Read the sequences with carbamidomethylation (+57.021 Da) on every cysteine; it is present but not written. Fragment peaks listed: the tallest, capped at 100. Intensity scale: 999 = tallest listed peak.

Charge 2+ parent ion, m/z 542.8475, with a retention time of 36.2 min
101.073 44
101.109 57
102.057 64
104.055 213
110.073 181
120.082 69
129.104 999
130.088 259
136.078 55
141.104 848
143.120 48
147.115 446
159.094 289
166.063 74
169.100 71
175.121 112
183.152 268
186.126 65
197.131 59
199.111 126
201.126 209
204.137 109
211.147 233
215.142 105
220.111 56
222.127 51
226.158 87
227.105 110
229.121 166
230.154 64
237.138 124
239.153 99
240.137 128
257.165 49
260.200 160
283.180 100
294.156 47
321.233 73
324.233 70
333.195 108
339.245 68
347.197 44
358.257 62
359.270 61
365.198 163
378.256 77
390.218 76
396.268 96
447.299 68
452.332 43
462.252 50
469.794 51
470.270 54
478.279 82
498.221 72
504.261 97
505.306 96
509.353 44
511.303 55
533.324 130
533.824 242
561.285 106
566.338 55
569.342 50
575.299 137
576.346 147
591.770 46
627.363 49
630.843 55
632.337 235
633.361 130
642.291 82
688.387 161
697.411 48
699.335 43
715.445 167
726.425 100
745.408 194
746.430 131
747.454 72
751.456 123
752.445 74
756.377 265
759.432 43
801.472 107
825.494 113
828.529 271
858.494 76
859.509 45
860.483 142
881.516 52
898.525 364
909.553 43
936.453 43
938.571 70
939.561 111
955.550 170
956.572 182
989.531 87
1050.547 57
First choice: KQLGAEVVLK
How sure: 0.99
PTMs: none
Monoisotopic mass: 1083.6652 Da
Precursor mass error: +14.0 ppm
Explained intensity: 26%
Cleavages seen: 5 of 9
Protein: ADP-dependent (S)-NAD(P)H-hydrate dehydratase (nnrD, A0AAW8RDM8)
Position in protein: 177-186
Observed mass: 1083.680 Da
Order not shown by the fragments: K1-Q2, G4-V7
Assignments: 147.115 (y1), 260.200 (y2), 359.270 (y3), 715.445 (y7), 828.529 (y8), 257.165 (b2), 726.425 (b7), 825.494 (b8), 938.571 (b9), 469.794 (b9 2+), 129.104 (y1-H2O), 130.088 (y1-NH3), 939.561 (y9-NH3), 239.153 (b2-H2O), 240.137 (b2-NH3), 101.109 (a1), 101.073 (Q immonium), 102.057 (E immonium)
Another precursor seems to contribute: VHGAPLGMDGIEATKK/3 at m/z 541.96, with 237.138 (b2), 365.198 (b4), 447.299 (y4), 462.252 (b5), 576.346 (y5)

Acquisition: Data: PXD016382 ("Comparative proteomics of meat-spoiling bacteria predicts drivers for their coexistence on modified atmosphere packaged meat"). Recorded for this sample: material: bacterial cells; medium: meat simulation medium; time: exponential growth phase. Protein digestion was performed with trypsin. Fragmentation by HCD; spectra measured on Q Exactive HF-X.